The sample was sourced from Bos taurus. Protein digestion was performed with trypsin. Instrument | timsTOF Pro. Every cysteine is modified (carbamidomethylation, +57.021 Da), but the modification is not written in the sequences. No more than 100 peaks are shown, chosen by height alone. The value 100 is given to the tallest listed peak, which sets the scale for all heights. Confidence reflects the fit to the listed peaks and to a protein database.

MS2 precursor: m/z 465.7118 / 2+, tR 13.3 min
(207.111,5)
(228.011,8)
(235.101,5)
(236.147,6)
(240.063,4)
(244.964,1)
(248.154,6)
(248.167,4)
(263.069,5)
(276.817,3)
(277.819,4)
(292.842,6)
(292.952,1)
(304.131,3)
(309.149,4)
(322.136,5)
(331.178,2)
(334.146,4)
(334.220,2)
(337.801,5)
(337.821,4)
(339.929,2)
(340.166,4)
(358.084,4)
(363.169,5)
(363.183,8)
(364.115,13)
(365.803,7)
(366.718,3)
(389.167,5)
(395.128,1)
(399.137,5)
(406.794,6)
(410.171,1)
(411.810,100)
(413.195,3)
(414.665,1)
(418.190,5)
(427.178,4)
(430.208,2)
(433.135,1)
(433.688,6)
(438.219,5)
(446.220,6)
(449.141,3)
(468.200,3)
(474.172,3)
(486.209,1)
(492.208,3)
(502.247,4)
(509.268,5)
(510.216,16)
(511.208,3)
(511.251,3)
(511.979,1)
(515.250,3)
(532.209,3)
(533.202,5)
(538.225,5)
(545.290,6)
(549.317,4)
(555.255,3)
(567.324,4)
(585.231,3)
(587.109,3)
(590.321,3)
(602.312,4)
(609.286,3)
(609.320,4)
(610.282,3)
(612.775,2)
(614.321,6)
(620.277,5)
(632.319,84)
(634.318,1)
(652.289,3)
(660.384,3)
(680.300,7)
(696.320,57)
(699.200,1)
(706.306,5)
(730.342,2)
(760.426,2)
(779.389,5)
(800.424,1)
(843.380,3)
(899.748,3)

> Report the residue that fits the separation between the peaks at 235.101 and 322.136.
The separation is 87.035, consistent with serine (S) at residue mass 87.032.

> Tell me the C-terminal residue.
Lysine, i.e. K.

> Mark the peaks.
248.154 -> y2 +TK, 363.183 -> y3 +D, 510.216 -> y4 +M[Oxidation], 609.286 -> y5 +V, 696.320 -> y6 +S, 843.380 -> y7 +F, 235.101 -> b2 +SF, 322.136 -> b3 +S, 446.220 -> y4-CH4SO, 492.208 -> y4-H2O, 545.290 -> y5-CH4SO, 632.319 -> y6-CH4SO, 779.389 -> y7-CH4SO, 413.195 -> y7-H2O^2, 304.131 -> b3-H2O, 207.111 -> a2

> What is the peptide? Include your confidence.
SFSVM[Oxidation]DTK
How sure: secure, 99%
Other contenders: none

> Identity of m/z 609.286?
The ion y5 gives the peak at m/z 609.286; it corresponds to the last 5 residues (VMDTK), charge 1+.

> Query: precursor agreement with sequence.
The error is -7.9 ppm relative to the theoretical m/z of 465.7155.

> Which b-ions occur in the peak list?
b2 and b3.

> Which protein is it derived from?
NACHT domain-containing protein (A0A3Q1MRD1), residues 352 to 359.